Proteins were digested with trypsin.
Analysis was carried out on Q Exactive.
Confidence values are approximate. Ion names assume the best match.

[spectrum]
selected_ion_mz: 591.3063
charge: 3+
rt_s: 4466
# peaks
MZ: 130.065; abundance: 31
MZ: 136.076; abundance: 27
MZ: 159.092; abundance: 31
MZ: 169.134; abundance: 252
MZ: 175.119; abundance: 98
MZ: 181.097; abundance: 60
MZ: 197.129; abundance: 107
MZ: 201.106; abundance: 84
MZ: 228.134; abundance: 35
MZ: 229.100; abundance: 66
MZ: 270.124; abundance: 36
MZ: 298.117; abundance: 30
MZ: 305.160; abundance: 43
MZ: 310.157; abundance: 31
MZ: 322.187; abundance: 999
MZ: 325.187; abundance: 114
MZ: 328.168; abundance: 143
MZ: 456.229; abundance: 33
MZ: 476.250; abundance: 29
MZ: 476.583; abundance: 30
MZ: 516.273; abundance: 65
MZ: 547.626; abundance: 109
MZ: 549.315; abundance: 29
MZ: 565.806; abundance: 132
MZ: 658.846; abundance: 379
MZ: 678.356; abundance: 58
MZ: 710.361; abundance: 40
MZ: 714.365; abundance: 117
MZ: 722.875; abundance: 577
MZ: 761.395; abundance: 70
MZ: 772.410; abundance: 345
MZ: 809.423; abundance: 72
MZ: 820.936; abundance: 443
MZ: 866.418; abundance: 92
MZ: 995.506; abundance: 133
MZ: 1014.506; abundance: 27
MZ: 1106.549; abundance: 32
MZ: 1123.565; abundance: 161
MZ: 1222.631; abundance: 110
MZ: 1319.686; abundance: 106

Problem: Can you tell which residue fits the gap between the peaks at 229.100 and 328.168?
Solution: The two peaks differ by 99.068; this matches valine (V), residue mass 99.068.

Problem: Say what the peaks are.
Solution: 322.187 = y2; 722.875 = y11++; 820.936 = y13++; 658.846 = y10++; 772.410 = y12++; 169.134 = internal PV-CO; 328.168 = b3; 565.806 = y9++; 714.365 = y11-NH3++; 325.187 = internal PVQ; 547.626 = y13+++; 197.129 = internal PV; 175.119 = y1; 201.106 = a2; 761.395 = y6; 229.100 = b2; 516.273 = y8++; 305.160 = y2-NH3; 228.134 = internal VQ; 456.229 = b4; 159.092 = immonium W; 310.157 = b3-H2O; 1014.506 = y8-NH3

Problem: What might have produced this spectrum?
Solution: MPVQWVNRPNLDFR
Estimated confidence: 0.99
Lower-ranked matches: none close